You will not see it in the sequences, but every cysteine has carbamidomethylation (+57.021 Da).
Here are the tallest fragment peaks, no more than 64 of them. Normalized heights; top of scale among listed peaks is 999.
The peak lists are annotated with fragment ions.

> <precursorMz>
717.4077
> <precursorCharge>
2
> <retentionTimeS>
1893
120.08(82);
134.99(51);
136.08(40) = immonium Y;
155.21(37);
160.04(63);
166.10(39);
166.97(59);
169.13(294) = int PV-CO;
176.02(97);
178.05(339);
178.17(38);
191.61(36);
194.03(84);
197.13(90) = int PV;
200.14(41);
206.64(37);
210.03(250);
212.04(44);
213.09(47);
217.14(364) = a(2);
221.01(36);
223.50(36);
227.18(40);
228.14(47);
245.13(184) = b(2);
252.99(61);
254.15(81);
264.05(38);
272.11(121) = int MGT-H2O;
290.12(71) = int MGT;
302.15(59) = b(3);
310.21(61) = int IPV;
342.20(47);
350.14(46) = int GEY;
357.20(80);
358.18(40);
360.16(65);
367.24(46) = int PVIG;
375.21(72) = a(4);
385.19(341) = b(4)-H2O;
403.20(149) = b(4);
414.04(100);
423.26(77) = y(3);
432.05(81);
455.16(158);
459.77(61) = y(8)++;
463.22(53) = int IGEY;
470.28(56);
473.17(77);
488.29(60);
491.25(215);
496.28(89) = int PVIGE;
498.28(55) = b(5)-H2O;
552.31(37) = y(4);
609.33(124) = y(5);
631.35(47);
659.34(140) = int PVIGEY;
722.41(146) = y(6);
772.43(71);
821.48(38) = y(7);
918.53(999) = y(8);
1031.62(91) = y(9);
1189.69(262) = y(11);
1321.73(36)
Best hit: IMGTIPVIGEYIK
Reliability: 0.99
Modified residues: none; Calculated mass: 1432.8000 Da; Mass error: +0.6 ppm; Matched intensity: 59%; Backbone bonds with an ion: 9 of 12; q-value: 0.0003; Order not fixed by the main ion series: I1-M2, Y11-K13

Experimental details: Organism: Candidatus Kuenenia stuttgartensis. Experimental condition: run type: fraction series; strain: CSTR1; material: cell extract; extract: size exclusion fraction F3 (0.5 mL); fraction: F3. Digestion enzyme: trypsin. For these measurements the instrument was Orbitrap Fusion and fragmentation was done by HCD.